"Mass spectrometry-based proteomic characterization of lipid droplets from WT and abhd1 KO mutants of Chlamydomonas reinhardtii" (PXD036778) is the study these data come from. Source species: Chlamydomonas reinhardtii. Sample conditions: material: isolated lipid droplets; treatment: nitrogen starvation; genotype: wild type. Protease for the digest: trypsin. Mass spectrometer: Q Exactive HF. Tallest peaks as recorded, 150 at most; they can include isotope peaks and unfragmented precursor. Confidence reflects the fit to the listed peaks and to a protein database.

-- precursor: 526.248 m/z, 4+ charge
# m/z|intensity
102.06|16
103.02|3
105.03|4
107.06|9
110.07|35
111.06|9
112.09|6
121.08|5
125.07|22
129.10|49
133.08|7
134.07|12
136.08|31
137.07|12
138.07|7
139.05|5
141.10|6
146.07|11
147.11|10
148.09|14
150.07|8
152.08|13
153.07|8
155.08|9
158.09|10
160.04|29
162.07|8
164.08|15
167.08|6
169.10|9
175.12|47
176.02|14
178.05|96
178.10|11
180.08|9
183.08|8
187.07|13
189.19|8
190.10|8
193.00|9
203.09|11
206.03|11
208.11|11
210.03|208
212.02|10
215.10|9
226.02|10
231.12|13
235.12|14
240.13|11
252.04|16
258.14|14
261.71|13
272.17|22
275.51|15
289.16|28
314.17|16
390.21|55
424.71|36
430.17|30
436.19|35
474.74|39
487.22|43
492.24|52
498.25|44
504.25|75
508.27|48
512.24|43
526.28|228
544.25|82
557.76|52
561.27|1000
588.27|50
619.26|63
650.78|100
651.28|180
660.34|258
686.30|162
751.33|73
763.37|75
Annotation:
y1 175.12
y3 289.16
y4 390.21
y5 504.25
y6 561.27
y7 660.34
b10++ 557.76
b12++ 650.78
b13++ 686.30
y1-NH3 158.09
y6-NH3 544.25
GE internal 187.07
immonium E 102.06
immonium H 110.07
immonium R-NH3 112.09
Call: TQKHDGC[Carbamidomethyl]LSSGEAAVGNTGGR [90%]
Mods: carbamidomethylation on C7
Formula: C82H136N30O33S
Calculated monoisotopic mass: 2100.9607 Da
Cleavages seen: 9 of 20
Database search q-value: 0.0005
Neutral mass: 2100.963 Da
Order not fixed by the main ion series: T1-S10, G11-E12